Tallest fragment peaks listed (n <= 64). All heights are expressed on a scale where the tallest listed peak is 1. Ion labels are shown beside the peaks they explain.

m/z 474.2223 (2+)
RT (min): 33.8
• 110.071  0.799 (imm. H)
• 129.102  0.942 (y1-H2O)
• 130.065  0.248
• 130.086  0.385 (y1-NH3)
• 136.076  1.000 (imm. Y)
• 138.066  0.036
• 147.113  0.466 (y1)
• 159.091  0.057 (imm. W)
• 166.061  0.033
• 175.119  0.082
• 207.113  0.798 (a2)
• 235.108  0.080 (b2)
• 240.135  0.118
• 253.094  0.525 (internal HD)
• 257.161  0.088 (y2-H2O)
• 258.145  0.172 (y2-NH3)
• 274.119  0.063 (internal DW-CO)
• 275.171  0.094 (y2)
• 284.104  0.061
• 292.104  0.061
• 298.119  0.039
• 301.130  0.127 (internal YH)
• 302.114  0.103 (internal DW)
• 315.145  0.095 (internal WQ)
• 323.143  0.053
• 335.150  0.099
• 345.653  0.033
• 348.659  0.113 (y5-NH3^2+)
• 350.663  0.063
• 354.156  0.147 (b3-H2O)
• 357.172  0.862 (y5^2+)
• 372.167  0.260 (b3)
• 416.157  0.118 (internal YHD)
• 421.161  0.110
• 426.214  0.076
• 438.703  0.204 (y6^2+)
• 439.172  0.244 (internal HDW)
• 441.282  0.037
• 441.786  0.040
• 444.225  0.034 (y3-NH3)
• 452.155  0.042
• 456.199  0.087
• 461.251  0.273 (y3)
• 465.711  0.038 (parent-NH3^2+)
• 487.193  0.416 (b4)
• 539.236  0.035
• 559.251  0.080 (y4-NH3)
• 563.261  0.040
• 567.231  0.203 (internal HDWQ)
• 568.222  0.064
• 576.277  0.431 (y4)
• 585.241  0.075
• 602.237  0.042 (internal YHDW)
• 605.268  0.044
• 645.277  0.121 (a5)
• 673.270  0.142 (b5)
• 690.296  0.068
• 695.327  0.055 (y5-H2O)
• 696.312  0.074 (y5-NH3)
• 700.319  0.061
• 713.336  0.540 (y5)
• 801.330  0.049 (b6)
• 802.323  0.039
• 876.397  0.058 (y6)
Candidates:
* AYHDWQK, confident, 99%
Modified residues: none | Monoisotopic mass: 946.4297 Da | Mass error: +0.3 ppm | Explained intensity: 86% | Bonds covered: 6 of 6 | Observed mass: 946.430 Da | Residues whose order the peaks leave open: none

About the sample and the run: Protease for the digest: trypsin. Acquisition: HCD on Orbitrap Exploris 480.